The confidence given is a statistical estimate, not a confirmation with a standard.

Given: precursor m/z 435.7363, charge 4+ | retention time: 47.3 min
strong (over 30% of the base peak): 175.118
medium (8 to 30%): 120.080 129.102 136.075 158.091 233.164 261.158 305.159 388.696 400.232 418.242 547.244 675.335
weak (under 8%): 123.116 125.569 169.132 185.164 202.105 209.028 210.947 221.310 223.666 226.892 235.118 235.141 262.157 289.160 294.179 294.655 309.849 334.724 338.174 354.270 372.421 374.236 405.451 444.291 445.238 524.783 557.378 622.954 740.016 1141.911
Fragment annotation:
175.12	y1 +R
289.16	y3 +GG
547.24	y5 +EE
675.34	y6 +K
338.17	y6++
388.70	y7++ +T
445.24	y8++ +L
158.09	y1-NH3
524.78	b9-NH3++
120.08	imm. F
136.08	imm. Y
Shortlist:
1. FKAEIYVLTKEEGGR (0.90)
Modifications: none; Mass error: -5.3 ppm; Matched intensity: 49%; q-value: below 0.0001; From protein: Elongation factor Tu (tufB, A0A0K2G9S8); Precursor neutral mass: 1738.916 Da; Order not shown by the fragments: F1-V7

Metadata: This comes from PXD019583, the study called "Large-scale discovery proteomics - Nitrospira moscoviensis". The sample was prepared from Nitrospira moscoviensis. Conditions of this sample: run type: fraction series; strain: M-1; genome: NZ_CP011801.1; material: cells; medium: NOB mineral salts medium with nitrite; setting: membrane bioreactor, steady state; extract: soluble protein fraction, high pH reversed-phase fractionated; fraction: high pH fraction 8. Enzyme: trypsin. Instrument: Q Exactive.